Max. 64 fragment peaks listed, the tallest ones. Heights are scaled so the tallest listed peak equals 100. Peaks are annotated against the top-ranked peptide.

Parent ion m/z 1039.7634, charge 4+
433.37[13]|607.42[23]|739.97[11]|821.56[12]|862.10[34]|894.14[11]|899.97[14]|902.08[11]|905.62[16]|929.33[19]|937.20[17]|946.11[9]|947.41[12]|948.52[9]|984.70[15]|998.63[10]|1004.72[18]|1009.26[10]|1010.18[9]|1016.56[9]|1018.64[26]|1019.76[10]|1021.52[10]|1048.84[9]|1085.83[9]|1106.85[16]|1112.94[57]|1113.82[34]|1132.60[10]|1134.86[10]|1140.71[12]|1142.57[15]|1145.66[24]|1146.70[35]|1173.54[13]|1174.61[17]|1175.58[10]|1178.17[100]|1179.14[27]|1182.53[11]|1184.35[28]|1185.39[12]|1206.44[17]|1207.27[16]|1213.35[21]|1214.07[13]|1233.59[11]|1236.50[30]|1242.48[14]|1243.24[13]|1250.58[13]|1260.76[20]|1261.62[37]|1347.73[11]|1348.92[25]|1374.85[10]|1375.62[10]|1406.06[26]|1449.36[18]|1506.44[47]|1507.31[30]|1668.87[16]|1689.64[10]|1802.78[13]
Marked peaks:
mz,ion
433.37,y2 +GK[TMT6plex]
607.42,y4 +SS
821.56,y6 +TL
1048.84,y8 +NL
1260.76,y10 +DP
1347.73,y11 +S
1802.78,y15
902.08,y15^2
739.97,b9^2
862.10,b11^2 +ML
905.62,b12^2 +S
984.70,b14^2 +GT
1206.44,b19^2
1348.92,b21^2 +C[Nethylmaleimide]G
1506.44,b24^2 +LSD
1145.66,y9 or y20^2
Likeliest peptide: [TMT6plex]-STSENK[TMT6plex]EEDMLSGTEADAGC[Nethylmaleimide]GLSDPNLTLSSGK[TMT6plex] (secure, 99%)
Modifications: a TMT 6/10/11-plex tag on the N-terminus, a TMT 6/10/11-plex tag on K6, N-ethylmaleimide on C20 and a TMT 6/10/11-plex tag on K33
Elemental formula: C163[13C]12H286N41[15N]3O67S2
Monoisotopic mass: 4155.0080 Da
Error: +4.0 ppm
Backbone bonds with an ion: 14 of 32
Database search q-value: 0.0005

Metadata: Species: Mus musculus. Cleavage enzyme: trypsin. Instrument: LTQ Orbitrap Velos (fragmentation by CID). Fragment tolerance: 0.5 m/z.